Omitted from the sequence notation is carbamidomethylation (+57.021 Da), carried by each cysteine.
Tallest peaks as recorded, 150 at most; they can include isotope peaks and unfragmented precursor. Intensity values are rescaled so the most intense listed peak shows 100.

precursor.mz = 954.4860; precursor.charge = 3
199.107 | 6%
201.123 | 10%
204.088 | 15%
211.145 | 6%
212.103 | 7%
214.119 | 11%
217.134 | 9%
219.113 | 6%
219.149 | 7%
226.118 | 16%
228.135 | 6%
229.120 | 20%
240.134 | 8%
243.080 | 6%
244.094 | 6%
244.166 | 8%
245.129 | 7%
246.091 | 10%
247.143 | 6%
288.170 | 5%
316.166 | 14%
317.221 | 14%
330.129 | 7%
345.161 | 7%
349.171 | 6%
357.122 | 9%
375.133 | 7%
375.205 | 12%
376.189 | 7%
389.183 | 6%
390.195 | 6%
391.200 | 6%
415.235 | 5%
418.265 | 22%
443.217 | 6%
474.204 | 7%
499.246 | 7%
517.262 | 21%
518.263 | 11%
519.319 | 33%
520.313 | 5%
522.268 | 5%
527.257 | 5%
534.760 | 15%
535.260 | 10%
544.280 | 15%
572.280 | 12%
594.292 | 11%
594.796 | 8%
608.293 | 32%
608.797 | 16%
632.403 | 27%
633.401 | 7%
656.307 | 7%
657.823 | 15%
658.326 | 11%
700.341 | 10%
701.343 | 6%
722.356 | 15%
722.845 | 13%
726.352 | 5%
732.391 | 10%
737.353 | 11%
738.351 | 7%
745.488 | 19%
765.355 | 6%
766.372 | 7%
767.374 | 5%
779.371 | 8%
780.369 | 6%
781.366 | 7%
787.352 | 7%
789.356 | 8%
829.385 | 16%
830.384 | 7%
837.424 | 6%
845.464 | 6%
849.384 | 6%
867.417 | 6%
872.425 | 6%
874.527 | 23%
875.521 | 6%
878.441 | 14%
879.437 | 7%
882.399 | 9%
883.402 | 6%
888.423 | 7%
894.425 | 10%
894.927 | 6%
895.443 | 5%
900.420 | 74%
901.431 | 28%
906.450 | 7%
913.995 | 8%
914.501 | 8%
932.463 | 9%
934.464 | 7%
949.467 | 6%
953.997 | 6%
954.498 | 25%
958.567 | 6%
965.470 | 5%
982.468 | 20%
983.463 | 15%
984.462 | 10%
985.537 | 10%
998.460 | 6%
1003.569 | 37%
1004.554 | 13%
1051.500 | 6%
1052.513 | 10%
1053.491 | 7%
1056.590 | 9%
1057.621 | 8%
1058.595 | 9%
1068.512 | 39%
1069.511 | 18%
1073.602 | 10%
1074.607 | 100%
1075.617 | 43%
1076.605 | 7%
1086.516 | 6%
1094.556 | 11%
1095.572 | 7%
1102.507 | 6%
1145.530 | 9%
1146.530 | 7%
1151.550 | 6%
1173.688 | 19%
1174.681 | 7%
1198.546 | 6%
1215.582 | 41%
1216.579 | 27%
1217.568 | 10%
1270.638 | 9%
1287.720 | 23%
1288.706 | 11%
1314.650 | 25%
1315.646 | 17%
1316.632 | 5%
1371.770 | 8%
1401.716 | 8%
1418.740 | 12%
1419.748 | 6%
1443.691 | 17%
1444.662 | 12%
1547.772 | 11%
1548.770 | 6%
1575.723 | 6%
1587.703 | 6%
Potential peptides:
#1 YSAIHQEAPAFVEMNVAQ[Deamidated]EILTTGIK	99%
Error: +1.6 ppm
Intensity explained: 62%
Cleavages seen: 20 of 25
Precursor neutral mass: 2860.436 Da
Fragment matches:
201.123  y4-NH3^2+
214.119  internal NV
219.113  internal AF
219.149  internal FV-CO
229.120  internal VE
240.134  internal APA
246.091  internal MN
247.143  internal FV
316.166  internal PAF
317.221  y3
330.129  internal AQ[Deamidated]E
345.161  internal MNV
357.122  internal EMN-H2O
375.133  internal EMN
376.189  internal FVE
415.235  internal PAFV
418.265  y4
443.217  internal AQ[Deamidated]EI
474.204  internal VEMN
499.246  b9^2+
519.319  y5
534.760  b10^2+
535.260  b10^2+ isotope
544.280  internal PAFVE
572.280  b5
608.293  b11^2+
608.797  b11^2+ isotope
632.403  y6
633.401  y6 isotope
657.823  b12^2+
658.326  b12^2+ isotope
700.341  b6
701.343  b6 isotope
722.356  b13^2+
745.488  y7
779.371  b14-NH3^2+
829.385  b7
830.384  b7 isotope
872.425  a8
874.527  y8
882.399  b8-H2O
883.402  b8-H2O isotope
894.425  b16^2+
894.927  b16^2+ isotope
900.420  b8
901.431  b8 isotope
1003.569  y9
1051.500  b10-NH3
1056.590  y10-H2O
1068.512  b10
1069.511  b10 isotope
1074.607  y10
1075.617  y10 isotope
1173.688  y11
1174.681  y11 isotope
1198.546  b11-NH3
1215.582  b11
1216.579  b11 isotope
1270.638  y23^2+
1287.720  y12
1314.650  b12
1315.646  b12 isotope
1401.716  y13-NH3
1418.740  y13
1419.748  y13 isotope
1443.691  b13
1547.772  y14
1548.770  y14 isotope

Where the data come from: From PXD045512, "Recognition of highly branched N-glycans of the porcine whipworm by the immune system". The biological source of the sample is Trichuris suis. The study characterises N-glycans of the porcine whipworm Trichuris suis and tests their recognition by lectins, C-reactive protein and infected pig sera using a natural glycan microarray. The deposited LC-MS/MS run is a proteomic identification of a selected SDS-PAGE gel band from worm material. Proteins were digested with trypsin. These spectra were measured on Q Exactive.